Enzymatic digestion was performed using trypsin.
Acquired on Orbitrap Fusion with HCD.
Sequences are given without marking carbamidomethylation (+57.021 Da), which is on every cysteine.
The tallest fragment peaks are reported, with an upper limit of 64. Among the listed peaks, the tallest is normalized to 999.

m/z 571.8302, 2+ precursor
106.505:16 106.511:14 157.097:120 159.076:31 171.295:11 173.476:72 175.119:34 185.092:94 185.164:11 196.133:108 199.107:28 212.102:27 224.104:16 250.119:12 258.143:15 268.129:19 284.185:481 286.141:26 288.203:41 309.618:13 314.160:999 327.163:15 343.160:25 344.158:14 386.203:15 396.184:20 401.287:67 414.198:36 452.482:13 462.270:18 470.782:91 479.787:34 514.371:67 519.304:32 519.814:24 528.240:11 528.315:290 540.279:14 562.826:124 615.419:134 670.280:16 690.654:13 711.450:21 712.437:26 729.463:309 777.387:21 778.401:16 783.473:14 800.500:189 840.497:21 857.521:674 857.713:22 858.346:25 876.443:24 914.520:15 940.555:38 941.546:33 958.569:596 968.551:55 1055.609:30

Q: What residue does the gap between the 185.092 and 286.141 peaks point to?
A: Here the gap is 101.049, a match for threonine (T) with its residue mass of 101.048.

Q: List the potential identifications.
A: SPTGANTLLLR [0.99]

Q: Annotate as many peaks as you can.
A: a2 (157.097) | internal TG (159.076) | y1 (175.119) | b2 (185.092) | internal PT (199.107) | a3 (258.143) | b3-H2O (268.129) | b3 (286.141) | y2 (288.203) | b4 (343.160) | internal TGAN (344.158) | a5 (386.203) | b5-H2O (396.184) | y3 (401.287) | b5 (414.198) | y9-H2O 2+ (470.782) | y9 2+ (479.787) | y4 (514.371) | y10-H2O 2+ (519.304) | b6 (528.240) | y10 2+ (528.315) | precursor-H2O 2+ (562.826) | y5 (615.419) | y6-H2O (711.450) | y6-NH3 (712.437) | y6 (729.463) | y7-NH3 (783.473) | y7 (800.500) | y8-NH3 (840.497) | y8 (857.521) | y9-H2O (940.555) | y9-NH3 (941.546) | y9 (958.569)

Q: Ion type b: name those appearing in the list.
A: b2, b3, b4, b5 and b6.

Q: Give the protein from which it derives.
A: 60S ribosomal protein L18 (rpl18a, B6K0N9), residues 132 to 142.